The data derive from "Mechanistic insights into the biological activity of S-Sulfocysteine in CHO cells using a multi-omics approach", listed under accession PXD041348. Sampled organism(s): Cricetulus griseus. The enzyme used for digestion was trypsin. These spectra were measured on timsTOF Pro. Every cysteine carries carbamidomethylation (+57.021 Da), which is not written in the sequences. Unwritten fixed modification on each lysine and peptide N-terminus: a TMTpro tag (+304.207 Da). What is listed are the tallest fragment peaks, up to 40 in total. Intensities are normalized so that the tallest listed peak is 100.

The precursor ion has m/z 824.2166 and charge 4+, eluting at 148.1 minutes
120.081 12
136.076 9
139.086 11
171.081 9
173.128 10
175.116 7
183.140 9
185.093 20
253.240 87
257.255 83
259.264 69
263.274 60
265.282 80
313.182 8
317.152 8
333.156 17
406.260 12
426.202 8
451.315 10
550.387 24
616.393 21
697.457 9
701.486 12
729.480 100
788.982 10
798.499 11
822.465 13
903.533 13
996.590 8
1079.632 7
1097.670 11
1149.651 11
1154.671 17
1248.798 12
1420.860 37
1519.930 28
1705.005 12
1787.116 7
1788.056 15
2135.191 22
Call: GKEILVGDVGQTVDDPYTTFVK
Certainty: 0.99
Modified residues: only the fixed ones
Elemental formula: C131[13C]21H244N28[15N]6O45
Intensity explained: 27%
From protein: Cofilin 1, non-muscle (Cfl1, A0A8C2MXJ7)
Position in protein: 53-74
Organism: Cricetulus griseus
Precursor neutral mass: 3292.837 Da
Order not fixed by the main ion series: G1-V6, G7-D8, V13-D15, P16-T18
Matched peaks: imm F 120.081 | imm Y 136.076 | y1 451.315 | y2 550.387 | b6-NH3^2+ 616.393 | y3 697.457 | b10^2+ 788.982 | y4 798.499 | b12^2+ 903.533 | b6 1248.798 | b8 1420.860 | b9 1519.930 | b11 1705.005 | b12-H2O 1788.056 | b15 2135.191